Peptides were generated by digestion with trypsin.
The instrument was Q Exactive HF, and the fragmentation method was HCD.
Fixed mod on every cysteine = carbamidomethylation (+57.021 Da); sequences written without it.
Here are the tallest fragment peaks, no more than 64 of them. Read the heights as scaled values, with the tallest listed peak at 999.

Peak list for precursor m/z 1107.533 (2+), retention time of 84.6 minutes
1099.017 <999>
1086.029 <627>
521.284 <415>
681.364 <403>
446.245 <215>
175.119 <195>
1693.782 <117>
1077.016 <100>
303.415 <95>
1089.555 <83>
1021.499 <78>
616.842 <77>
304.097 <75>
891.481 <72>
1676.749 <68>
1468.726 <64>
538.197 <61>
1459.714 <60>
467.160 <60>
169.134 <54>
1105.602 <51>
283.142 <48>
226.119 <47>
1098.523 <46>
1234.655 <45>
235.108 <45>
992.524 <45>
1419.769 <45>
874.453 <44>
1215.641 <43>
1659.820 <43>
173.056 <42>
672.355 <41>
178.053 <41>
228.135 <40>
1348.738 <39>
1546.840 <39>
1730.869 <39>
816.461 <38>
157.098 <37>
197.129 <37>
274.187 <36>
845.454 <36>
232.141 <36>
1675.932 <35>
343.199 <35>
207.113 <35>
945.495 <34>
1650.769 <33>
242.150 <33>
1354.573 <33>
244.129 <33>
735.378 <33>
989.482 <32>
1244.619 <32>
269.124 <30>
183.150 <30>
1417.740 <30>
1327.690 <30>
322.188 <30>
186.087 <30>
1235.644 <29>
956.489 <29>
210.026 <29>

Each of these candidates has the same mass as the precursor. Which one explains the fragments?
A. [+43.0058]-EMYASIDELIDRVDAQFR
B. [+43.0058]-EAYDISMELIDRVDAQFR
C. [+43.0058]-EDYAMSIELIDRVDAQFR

Selected: A, [+43.0058]-EMYASIDELIDRVDAQFR. Per candidate, the matched b and y ions number 14 for A, 10 for B and 10 for C.

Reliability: 0.90
Peak identities: 175.12 = y1, 322.19 = y2, 521.28 = y4, 735.38 = y6, 891.48 = y7, 616.84 = y10^2, 681.36 = y11^2, 874.45 = y15^2, 1021.50 = y17^2, 173.06 = b1, 304.10 = b2, 467.16 = b3, 538.20 = b4, 1693.78 = b14, 989.48 = y8-17, 1215.64 = y10-17, 672.36 = y11-18^2, 1459.71 = y12-17, 1730.87 = y15-17, 1676.75 = b14-17, 1098.52 = parent-18^2, 1099.02 = parent-17^2, 207.11 = YA-28 internal, 235.11 = YA internal